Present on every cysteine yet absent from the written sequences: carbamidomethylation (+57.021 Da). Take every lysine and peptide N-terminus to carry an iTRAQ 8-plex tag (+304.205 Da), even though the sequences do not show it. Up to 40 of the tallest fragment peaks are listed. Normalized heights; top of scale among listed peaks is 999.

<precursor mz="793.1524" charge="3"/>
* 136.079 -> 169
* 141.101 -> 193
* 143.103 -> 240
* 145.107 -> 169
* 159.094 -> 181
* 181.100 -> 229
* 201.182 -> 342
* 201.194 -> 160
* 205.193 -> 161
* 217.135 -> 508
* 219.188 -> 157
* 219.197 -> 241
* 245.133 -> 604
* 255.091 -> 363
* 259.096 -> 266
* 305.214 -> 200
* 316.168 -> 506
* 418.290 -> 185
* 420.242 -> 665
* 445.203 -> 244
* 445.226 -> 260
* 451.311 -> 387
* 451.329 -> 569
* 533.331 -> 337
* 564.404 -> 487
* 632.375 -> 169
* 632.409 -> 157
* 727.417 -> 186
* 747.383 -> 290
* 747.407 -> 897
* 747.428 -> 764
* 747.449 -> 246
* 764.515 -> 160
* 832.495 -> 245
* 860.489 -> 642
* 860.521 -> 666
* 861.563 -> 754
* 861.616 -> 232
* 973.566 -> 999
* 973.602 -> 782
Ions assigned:
305.21 → cleaved tag
316.17 → int(PFA)
420.24 → b1
451.31 → y1
533.33 → b2
564.40 → y2
747.43 → b4
764.52 → y4
860.49 → b5
861.56 → y5
973.60 → b6
Proposed sequence: DLVDILPFAEVPTVLK
Probability correct: 99%
Alternative assignments: none
Modifications: only the fixed ones | Elemental formula: C98[13C]14H185N23[15N]2O30 | Monoisotopic mass: 2376.4130 Da | Matched intensity: 38% | Bonds covered: 9 of 15 | Source protein: TF-B3 domain-containing protein (Ahy_A02g007569, A0A445ED73) | Organism: Arachis hypogaea | Precursor neutral mass: 2376.435 Da | Residues the ladder does not order: V3-D4, P7-V11, T13-V14

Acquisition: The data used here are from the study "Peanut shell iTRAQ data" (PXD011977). The material is from Arachis hypogaea. Recorded for this sample: run type: fraction series; material: shell; extract: high-pH reversed-phase peptide fraction; itraq channels: mixed treatment conditions. Digestion was done with trypsin. Instrument used: TripleTOF 5600.